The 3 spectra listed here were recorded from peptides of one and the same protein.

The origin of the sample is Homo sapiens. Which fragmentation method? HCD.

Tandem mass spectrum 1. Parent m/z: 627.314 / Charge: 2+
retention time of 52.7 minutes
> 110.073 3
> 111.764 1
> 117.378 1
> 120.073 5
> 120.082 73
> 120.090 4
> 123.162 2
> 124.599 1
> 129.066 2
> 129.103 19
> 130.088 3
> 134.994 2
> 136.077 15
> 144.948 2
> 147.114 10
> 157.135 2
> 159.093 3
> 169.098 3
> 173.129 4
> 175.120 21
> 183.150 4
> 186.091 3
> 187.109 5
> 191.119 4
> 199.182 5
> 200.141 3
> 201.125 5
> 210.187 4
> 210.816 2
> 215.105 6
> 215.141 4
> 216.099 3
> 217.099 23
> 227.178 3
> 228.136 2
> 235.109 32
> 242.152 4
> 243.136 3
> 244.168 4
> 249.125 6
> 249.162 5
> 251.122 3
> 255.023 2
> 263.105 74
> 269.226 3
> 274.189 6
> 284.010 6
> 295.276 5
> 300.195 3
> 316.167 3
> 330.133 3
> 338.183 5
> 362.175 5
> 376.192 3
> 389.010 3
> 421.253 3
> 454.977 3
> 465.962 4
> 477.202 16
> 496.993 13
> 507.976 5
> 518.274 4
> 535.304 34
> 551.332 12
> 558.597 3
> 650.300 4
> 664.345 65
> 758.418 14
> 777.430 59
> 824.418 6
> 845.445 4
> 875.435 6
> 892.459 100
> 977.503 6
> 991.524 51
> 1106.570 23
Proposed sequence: FDVDIENFVR (99%)
Annotated peaks: [(120.082, "imm(F)"), (175.120, "y1"), (187.109, "internal DV-CO"), (215.105, "internal DV"), (215.141, "internal IE-CO"), (235.109, "a2"), (243.136, "internal IE"), (263.105, "b2"), (274.189, "y2"), (330.133, "internal DVD"), (362.175, "b3"), (477.202, "b4"), (518.274, "y4-NH3"), (535.304, "y4"), (664.345, "y5"), (777.430, "y6"), (875.435, "y7-NH3"), (892.459, "y7"), (991.524, "y8")]

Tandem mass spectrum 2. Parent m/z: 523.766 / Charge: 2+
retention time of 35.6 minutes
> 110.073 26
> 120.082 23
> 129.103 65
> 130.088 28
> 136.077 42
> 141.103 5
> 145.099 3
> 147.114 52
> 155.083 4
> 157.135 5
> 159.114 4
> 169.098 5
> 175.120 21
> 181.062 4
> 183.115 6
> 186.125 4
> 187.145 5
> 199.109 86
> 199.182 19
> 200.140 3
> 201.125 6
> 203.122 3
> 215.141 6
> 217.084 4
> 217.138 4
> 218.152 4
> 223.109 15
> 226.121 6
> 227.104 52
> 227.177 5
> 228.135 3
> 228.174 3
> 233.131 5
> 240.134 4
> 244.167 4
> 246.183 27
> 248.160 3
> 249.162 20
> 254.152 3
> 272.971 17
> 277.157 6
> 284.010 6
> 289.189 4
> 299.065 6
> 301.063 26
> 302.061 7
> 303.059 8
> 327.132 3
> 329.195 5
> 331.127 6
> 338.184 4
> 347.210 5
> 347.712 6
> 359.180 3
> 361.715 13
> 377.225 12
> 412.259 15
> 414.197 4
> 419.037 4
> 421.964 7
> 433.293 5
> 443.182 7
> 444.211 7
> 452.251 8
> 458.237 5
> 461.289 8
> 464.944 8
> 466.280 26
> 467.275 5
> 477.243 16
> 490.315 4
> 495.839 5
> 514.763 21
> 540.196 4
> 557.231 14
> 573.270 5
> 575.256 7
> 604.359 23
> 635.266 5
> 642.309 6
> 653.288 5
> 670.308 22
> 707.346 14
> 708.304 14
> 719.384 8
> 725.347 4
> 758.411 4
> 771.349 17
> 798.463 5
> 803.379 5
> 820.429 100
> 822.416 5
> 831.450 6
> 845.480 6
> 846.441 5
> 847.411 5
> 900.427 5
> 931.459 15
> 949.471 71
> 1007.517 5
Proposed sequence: PETDNLMVK (99%)
Annotated peaks: [(129.103, "y1-H2O"), (130.088, "y1-NH3"), (147.114, "y1"), (199.109, "a2"), (200.140, "internal NL-CO"), (217.084, "internal TD"), (227.104, "b2"), (228.135, "internal NL"), (228.174, "y2-H2O"), (246.183, "y2"), (331.127, "internal TDN"), (359.180, "internal NLM"), (377.225, "y3"), (443.182, "b4"), (444.211, "internal TDNL"), (490.315, "y4"), (514.763, "precursor-H2O++"), (540.196, "b5-NH3"), (557.231, "b5"), (604.359, "y5"), (653.288, "b6-NH3"), (670.308, "b6"), (719.384, "y6"), (820.429, "y7"), (900.427, "b8"), (931.459, "y8-H2O"), (949.471, "y8")]

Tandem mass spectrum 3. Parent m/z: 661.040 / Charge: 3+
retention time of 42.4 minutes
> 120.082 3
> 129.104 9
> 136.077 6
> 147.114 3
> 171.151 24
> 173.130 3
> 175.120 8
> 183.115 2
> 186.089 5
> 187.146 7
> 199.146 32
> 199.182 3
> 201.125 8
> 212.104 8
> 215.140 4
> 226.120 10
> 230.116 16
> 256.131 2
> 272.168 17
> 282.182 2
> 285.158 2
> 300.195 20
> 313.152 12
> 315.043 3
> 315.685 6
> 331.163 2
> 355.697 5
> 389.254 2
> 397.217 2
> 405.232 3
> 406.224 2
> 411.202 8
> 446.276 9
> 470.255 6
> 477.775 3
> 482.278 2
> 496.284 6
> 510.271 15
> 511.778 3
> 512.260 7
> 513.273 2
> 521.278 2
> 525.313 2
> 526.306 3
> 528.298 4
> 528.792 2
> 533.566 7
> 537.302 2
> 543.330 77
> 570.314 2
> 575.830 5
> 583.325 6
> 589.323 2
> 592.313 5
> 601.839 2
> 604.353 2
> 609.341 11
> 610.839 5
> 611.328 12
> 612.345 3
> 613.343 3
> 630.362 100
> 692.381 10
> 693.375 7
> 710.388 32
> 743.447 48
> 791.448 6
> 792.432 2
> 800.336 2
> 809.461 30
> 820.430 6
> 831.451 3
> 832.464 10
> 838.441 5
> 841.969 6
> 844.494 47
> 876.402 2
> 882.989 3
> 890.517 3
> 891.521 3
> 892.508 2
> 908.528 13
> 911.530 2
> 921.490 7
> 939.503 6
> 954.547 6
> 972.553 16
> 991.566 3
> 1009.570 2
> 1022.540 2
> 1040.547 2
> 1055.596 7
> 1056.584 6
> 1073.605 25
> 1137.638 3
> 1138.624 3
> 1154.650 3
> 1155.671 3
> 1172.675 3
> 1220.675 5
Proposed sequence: VVTPQGQVVTQTLSPGTIR (99%)
Annotated peaks: [(171.151, "a2"), (173.130, "internal VT-CO"), (175.120, "y1"), (183.115, "internal VT-H2O"), (186.089, "internal QG"), (187.146, "internal TL-CO"), (199.146, "b2"), (201.125, "internal VT"), (212.104, "internal TQ-H2O"), (215.140, "internal TL"), (226.120, "internal PQ"), (230.116, "internal TQ"), (256.131, "internal PGT"), (272.168, "y5++"), (282.182, "b3-H2O"), (285.158, "internal GQV"), (300.195, "b3"), (313.152, "internal TQT-H2O"), (315.685, "y6++"), (331.163, "internal TQT"), (389.254, "y3"), (411.202, "internal PQGQ"), (446.276, "y4"), (477.775, "y9-H2O++"), (510.271, "internal PQGQV"), (525.313, "b5"), (526.306, "y5-NH3"), (528.298, "y10-H2O++"), (528.792, "y10-NH3++"), (537.302, "y10++"), (543.330, "y5"), (609.341, "internal PQGQVV"), (612.345, "y6-H2O"), (630.362, "y6"), (692.381, "b7-H2O"), (710.388, "b7"), (743.447, "y7"), (791.448, "b8-H2O"), (792.432, "b8-NH3"), (809.461, "b8"), (832.464, "y16-H2O++"), (844.494, "y8"), (882.989, "y17-H2O++"), (890.517, "b9-H2O"), (891.521, "b9-H2O isotope"), (908.528, "b9"), (954.547, "y9-H2O"), (972.553, "y9"), (991.566, "b10-H2O"), (1009.570, "b10"), (1055.596, "y10-H2O"), (1056.584, "y10-NH3"), (1073.605, "y10"), (1137.638, "b11"), (1172.675, "y11"), (1220.675, "b12-H2O")]

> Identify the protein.
Homeobox protein PKNOX1 (PKNOX1, P55347).

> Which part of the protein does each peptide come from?
FDVDIENFVR (89-98), PETDNLMVK (112-120), VVTPQGQVVTQTLSPGTIR (217-235).

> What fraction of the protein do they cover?
A total of 38 of 436 residues (9%).